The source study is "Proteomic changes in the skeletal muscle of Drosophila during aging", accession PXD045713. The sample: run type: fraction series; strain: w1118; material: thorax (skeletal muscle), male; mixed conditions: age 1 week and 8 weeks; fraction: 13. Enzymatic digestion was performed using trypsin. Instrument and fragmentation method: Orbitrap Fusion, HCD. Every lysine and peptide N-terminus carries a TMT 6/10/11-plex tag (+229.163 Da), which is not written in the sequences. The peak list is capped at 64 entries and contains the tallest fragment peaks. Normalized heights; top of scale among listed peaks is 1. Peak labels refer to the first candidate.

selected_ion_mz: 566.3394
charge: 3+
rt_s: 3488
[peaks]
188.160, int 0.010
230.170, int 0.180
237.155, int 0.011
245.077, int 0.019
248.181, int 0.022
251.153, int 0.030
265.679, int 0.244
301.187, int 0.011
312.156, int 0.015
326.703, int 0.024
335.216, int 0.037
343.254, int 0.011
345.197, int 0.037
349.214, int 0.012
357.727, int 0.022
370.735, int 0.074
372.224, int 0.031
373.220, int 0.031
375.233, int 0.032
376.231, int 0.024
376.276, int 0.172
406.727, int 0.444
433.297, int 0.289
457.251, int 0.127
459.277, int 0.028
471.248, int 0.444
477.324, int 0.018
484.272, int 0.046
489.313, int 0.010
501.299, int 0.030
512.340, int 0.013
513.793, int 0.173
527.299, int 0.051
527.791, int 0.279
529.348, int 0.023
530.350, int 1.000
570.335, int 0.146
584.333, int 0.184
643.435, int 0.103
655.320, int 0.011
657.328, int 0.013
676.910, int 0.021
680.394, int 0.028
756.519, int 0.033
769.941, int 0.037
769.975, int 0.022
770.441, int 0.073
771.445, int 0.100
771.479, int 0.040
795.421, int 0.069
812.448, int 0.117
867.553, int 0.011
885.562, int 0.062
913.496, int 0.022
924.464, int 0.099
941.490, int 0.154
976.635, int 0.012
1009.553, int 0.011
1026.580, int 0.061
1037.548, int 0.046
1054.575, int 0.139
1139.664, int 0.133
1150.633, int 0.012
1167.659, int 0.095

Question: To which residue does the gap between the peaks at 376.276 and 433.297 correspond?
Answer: Observed difference: 57.021. Matching residue: glycine (G). Residue mass: 57.021.

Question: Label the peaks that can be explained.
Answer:
  376.28 y1 +K
  433.30 y2 +G
  530.35 y3 +P
  265.68 y3(2+)
  643.44 y4 +L
  756.52 y5 +L
  885.56 y6 +E
  676.91 y10(2+)
  345.20 b1 +D
  501.30 b2 +R
  251.15 b2(2+)
  349.21 b4(2+) +PV
  812.45 b5 +D
  406.73 b5(2+)
  941.49 b6 +E
  471.25 b6(2+)
  1054.58 b7 +L
  527.79 b7(2+)
  1167.66 b8 +L
  584.33 b8(2+)
  512.34 y3-H2O
  867.55 y6-H2O
  484.27 b2-NH3
  680.39 b4-NH3
  795.42 b5-NH3
  924.46 b6-NH3
  1037.55 b7-NH3
  1150.63 b8-NH3
  913.50 a6
  1026.58 a7
  1139.66 a8
  245.08 internal DE
  312.16 internal PVD
  230.17 tag ion

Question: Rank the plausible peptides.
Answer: DRPVDELLPGK
Confidence in the match: firm

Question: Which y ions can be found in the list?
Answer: y1, y2, y3, y4, y5, y6 and y10.